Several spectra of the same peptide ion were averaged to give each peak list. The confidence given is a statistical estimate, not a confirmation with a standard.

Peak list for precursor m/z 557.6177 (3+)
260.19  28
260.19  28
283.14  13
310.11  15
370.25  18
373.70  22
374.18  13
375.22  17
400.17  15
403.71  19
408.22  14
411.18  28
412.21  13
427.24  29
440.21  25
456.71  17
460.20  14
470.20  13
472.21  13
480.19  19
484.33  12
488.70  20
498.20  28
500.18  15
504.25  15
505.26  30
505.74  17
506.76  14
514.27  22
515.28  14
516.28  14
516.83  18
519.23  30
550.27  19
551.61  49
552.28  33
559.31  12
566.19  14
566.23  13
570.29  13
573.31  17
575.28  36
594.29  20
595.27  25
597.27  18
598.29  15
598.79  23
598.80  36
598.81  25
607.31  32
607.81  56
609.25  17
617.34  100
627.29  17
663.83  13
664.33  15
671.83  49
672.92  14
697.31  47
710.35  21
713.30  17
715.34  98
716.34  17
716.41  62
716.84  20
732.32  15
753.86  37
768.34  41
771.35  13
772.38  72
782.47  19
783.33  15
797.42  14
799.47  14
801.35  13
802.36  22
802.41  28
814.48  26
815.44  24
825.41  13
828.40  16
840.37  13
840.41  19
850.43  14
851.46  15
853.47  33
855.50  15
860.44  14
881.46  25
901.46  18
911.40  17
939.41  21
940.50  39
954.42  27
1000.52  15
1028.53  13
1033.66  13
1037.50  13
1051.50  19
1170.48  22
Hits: {"QLSEWSSHVLEDLK": "confident, 99%"}
PTMs: none
Theoretical neutral mass: 1669.8312 Da
Matched intensity: 37%
Bond coverage: 11 of 13
Residues the ladder does not order: Q1-L2, L13-K14
Peak assignments:
* 260.19 = y2 +LK
* 375.22 = y3 +D
* 504.25 = y4 +E
* 617.34 = y5 +L
* 716.41 = y6 +V
* 853.47 = y7 +H
* 427.24 = y7 2+
* 940.50 = y8 +S
* 514.27 = y9 2+ +S
* 607.31 = y10 2+ +W
* 671.83 = y11 2+ +E
* 715.34 = y12 2+ +S
* 505.26 = y9-H2O 2+
* 598.29 = y10-H2O 2+
* 598.80 = y10-NH3 2+
* 440.21 = b4-H2O
* 519.23 = b9-NH3 2+
* 575.28 = b10-H2O 2+
* 697.31 = b12-H2O 2+
* 753.86 = b13-H2O 2+
* 551.61 = precursor-H2O 3+
* 498.20 = int WSSH

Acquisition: The sample was obtained from Zea mays. Fragmentation by CID.